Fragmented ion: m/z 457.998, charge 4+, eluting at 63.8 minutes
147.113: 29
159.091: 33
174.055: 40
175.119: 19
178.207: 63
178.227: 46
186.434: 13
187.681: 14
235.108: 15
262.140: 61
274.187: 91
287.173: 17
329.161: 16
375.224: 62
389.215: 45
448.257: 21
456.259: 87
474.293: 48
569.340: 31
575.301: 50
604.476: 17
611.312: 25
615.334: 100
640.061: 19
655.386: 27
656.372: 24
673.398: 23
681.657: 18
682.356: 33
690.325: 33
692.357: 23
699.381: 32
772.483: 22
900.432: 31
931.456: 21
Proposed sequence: RLEGLSK(gg)QLDWDVR
Reliability: secure, 99%
Alternative assignments: n/a
Modified residues: a diglycine remnant of ubiquitin on K7
Elemental formula: C79H129N25O25
Calculated mass: 1827.9591 Da
Taxon: Homo sapiens
Neutral mass: 1827.963 Da
Labelled peaks: 175.119 -> y1; 274.187 -> y2; 389.215 -> y3; 575.301 -> y4; 690.325 -> y5; 931.456 -> y7; 456.259 -> b4; 569.340 -> b5; 656.372 -> b6; 159.091 -> Imm-W

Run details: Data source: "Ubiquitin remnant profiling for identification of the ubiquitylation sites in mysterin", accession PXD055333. The sample derives from Homo sapiens. The sample: strain: HEK293T; material: cells; genotype: mysterin RING finger mutant (H4014N) overexpression; extract: K-ε-GG ubiquitin remnant peptide enrichment. Protease used: trypsin. MS2 spectra: HCD, acquired on Orbitrap Fusion Lumos.